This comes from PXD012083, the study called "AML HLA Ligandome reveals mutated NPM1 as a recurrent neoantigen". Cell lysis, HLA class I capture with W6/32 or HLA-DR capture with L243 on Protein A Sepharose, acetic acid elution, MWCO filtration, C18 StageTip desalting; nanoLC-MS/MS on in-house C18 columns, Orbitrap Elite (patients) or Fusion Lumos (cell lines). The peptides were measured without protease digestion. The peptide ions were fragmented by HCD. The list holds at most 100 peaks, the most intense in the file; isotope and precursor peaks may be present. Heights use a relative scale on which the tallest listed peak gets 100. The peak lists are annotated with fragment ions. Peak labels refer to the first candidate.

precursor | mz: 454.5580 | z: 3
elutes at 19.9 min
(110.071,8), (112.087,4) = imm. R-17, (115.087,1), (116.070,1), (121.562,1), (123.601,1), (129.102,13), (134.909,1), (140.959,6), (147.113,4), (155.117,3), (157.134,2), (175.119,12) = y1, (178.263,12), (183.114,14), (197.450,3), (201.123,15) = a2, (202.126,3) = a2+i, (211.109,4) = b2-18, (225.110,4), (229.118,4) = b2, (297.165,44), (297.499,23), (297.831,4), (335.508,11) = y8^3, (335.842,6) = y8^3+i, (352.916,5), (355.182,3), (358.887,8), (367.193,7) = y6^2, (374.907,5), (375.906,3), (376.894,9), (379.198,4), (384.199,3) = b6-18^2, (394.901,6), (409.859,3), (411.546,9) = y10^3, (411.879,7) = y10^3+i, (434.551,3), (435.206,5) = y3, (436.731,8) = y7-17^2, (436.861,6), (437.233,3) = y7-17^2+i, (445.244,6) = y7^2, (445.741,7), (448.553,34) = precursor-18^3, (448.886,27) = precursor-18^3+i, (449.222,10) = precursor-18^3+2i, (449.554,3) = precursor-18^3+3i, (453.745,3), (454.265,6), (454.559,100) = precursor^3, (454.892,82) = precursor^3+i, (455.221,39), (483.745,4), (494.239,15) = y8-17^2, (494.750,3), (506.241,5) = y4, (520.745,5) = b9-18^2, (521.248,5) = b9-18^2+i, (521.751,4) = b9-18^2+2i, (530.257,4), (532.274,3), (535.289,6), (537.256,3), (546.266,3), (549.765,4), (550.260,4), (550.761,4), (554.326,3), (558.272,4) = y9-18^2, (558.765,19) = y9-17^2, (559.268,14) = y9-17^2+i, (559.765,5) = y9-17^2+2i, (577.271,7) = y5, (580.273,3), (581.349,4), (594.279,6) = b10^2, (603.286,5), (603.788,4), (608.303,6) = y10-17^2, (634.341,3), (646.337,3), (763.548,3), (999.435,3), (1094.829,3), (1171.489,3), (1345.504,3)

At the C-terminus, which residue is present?
R (arginine).

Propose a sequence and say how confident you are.
EVEDRRAAMER (99%)